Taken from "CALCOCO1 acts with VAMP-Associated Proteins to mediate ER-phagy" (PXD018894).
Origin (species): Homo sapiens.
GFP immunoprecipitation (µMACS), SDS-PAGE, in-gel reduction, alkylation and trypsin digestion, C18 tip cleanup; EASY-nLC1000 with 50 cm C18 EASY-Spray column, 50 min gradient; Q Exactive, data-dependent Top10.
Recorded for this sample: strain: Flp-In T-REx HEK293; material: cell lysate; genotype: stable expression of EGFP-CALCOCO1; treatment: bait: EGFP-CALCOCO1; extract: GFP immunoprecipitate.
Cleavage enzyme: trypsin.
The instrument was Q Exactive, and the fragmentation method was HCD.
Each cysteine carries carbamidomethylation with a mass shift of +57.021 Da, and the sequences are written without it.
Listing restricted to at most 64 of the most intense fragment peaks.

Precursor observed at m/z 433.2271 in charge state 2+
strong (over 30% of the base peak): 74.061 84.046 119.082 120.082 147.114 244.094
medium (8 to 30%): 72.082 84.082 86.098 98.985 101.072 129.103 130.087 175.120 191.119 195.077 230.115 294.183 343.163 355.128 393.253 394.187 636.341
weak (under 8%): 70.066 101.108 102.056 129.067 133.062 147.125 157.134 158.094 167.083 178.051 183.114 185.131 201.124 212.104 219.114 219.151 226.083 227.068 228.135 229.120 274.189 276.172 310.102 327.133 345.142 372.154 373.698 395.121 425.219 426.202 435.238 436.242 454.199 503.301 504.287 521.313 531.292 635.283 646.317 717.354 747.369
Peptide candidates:
  TQN[+0.9840]QVFK [99%]
Modified residues: deamidation on N3
Calculated monoisotopic mass: 864.4341 Da
Precursor mass error: +6.4 ppm
Matched intensity: 66%
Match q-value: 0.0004
Taxon: Homo sapiens
Neutral mass: 864.440 Da
Residues whose order the peaks leave open: T1-Q2
Identified fragments: a1 74.061 | imm. F 120.082 | imm. Q-NH3 84.046 | int. QN[+0.9840] 244.094 | y1 147.114 | y2 294.183 | y1-H2O 129.103 | imm. V 72.082 | imm. K-NH3 84.082 | y1-NH3 130.087 | imm. Q 101.072 | b2 230.115 | y5 636.341 | int. N[+0.9840]QV 343.163 | y3 393.253 | y2-H2O 276.172 | y4-NH3 504.287 | b2-H2O 212.104 | y6-NH3 747.369 | y4 521.313 | imm. K 101.108 | int. QN[+0.9840]Q 372.154 | y4-H2O 503.301 | b3 345.142 | b3-H2O 327.133 | int. QV 228.135